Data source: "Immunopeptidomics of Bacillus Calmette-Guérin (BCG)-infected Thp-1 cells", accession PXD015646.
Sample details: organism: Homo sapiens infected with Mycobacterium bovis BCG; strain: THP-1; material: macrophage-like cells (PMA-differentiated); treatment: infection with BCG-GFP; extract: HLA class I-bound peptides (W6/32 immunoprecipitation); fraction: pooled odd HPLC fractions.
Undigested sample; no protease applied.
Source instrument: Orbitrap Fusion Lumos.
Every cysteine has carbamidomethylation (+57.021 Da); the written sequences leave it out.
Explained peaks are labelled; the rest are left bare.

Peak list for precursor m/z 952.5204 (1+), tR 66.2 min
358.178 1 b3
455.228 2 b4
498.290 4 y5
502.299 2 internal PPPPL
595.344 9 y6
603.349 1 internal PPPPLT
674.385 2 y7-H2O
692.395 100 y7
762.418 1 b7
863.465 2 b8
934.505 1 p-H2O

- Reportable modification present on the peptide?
  Yes, the peptide bears oxidation on M1.

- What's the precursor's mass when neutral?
  A neutral mass of 951.513 Da follows from (m/z − 1.00728) × 1.

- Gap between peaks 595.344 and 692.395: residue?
  Between the peaks lies a gap of 97.051, matching proline (P), for which the residue mass is 97.053.

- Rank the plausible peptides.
  M(+15.99)LPPPPLTA (99%)